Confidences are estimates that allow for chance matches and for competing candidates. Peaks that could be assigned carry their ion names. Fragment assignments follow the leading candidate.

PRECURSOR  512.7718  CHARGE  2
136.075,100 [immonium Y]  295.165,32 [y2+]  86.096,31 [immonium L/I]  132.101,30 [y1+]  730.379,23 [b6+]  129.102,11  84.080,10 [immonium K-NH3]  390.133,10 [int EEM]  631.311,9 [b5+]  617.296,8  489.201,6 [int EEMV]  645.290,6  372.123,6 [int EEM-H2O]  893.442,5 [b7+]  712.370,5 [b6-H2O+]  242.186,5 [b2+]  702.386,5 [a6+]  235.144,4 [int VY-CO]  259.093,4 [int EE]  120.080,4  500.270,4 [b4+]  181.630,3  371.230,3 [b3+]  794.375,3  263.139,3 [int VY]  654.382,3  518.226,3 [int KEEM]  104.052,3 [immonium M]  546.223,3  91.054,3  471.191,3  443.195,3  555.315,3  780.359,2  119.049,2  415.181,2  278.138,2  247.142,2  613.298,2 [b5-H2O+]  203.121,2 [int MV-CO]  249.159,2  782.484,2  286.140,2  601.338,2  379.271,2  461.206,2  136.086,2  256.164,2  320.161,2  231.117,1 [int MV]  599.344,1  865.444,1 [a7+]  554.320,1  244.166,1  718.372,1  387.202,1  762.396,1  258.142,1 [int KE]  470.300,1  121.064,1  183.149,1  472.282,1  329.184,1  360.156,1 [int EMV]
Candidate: LKEEMVYL (almost certain)
Mods: none | Formula: C47H77N9O14S | Calculated mass: 1023.5311 Da | Backbone bonds with an ion: 6 of 7 | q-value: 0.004 | Neutral mass: 1023.529 Da

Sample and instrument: This one is from Arabidopsis thaliana. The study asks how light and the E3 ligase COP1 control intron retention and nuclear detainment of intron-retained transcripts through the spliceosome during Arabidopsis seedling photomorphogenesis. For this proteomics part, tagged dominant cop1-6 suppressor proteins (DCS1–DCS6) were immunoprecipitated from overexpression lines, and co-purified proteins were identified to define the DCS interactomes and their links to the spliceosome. Recorded for this sample: genotype: DCS1 overexpression (YFP tag); treatment: immunoprecipitation bait DCS1 (YFP tag). For digestion, trypsin was used. The spectra come from Orbitrap Fusion, and fragmentation was by HCD.